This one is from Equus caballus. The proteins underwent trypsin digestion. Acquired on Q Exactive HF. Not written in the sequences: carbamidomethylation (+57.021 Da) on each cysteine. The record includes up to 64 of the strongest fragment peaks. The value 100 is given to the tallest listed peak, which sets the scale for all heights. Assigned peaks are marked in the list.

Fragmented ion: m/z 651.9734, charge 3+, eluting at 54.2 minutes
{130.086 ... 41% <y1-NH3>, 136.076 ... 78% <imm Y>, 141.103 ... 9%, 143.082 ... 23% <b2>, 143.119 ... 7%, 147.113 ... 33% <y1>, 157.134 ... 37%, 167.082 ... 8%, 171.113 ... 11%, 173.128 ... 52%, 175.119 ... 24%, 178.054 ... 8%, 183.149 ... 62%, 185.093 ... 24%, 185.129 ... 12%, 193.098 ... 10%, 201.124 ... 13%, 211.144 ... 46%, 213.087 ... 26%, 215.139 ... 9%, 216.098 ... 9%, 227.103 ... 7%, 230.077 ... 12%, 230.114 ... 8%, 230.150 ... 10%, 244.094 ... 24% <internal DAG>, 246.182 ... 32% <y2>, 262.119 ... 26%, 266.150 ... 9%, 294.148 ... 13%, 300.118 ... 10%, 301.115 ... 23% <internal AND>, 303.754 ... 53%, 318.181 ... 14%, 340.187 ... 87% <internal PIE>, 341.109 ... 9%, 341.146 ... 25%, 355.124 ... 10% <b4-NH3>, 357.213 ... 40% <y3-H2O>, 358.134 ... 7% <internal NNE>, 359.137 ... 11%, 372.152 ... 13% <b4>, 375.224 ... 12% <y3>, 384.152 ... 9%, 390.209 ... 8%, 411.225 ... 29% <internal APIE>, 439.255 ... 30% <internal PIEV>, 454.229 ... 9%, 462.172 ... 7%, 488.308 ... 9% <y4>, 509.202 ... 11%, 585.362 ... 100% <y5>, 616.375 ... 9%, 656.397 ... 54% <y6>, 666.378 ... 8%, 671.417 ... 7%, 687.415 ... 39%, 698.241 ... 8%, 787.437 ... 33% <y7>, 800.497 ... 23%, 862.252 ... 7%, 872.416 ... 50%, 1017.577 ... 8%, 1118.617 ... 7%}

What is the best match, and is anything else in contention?
AANDAGYFNNEMAPIEVK [0.99]
Looks chimeric with: ALTSEIALLQSR [z=2] - 175.119 y1, 185.129 b2, 390.209 y3, 616.375 y5, 687.415 y6, 800.497 y7